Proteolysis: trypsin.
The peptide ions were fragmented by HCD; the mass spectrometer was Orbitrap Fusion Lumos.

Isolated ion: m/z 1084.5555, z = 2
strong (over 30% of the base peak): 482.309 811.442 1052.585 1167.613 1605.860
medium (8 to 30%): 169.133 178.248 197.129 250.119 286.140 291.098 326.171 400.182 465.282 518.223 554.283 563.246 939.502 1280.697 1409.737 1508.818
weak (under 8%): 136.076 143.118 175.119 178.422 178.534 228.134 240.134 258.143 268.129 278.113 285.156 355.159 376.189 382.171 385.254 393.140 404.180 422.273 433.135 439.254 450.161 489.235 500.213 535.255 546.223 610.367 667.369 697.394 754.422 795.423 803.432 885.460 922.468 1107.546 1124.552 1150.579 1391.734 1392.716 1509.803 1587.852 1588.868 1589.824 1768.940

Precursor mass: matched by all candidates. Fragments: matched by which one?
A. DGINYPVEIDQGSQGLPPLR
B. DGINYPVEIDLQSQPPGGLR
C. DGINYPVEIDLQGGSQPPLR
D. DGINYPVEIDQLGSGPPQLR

C, that is, DGINYPVEIDLQGGSQPPLR.

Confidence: near certain
What each peak is:
1605.860,y15
482.309,y4
1167.613,y11
811.442,y8
1052.585,y10
1280.697,y12
1409.737,y13
939.502,y9
326.171,int. PVE
563.246,b5
286.140,b3
400.182,b4
465.282,y4-NH3
554.283,int. PVEID
250.119,int. NY-CO
1508.818,y14
197.129,int. PV
169.133,int. PV-CO
754.422,y7
535.255,a5
278.113,int. NY
439.254,int. PVEI
228.134,int. IN
175.119,y1
610.367,y5
136.076,imm(Y)
258.143,a3
1588.868,y15-H2O iso1
697.394,y6
546.223,b5-NH3
385.254,y3
1587.852,y15-H2O
285.156,int. GIN
489.235,int. YPVE
1150.579,y11-NH3
667.369,int. PVEIDL
1391.734,y13-H2O
803.432,y15^2+
922.468,y9-NH3
1392.716,y13-NH3
268.129,b3-H2O
382.171,b4-H2O